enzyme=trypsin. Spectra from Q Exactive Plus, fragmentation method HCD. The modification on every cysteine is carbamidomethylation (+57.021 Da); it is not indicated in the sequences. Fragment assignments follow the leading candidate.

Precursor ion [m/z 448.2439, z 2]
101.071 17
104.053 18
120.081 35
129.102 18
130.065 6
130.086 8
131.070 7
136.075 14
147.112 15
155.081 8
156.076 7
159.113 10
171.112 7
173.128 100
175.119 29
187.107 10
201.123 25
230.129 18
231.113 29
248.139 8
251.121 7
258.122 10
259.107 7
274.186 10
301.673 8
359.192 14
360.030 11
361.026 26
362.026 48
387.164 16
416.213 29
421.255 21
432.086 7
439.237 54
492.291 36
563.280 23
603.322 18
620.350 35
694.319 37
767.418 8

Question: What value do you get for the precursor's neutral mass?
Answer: M = (m/z − 1.00728) × 2 = 894.473 Da.

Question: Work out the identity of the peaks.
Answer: 175.119 [y1+] | 274.186 [y2+] | 421.255 [y3+] | 492.291 [y4+] | 620.350 [y5+] | 767.418 [y6+] | 603.322 [y5-NH3+] | 258.122 [b2-H2O+] | 259.107 [b2-NH3+] | 387.164 [b3-NH3+] | 101.071 [a1+] | 248.139 [a2+] | 439.237 [precursor-H2O++] | 120.081 [immonium F]

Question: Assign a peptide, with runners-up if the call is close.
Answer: QFQAFVR (confidence 0.99)

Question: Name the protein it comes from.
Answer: Alpha-1,4 glucan phosphorylase (AXG93_1335s1250, A0A176W7D3), residues 419 to 425.

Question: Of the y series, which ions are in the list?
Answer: y1, y2, y3, y4, y5 and y6.

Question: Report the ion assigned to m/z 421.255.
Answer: m/z 421.255 is labelled y3+, which refers to the last 3 residues (FVR), charge 1+.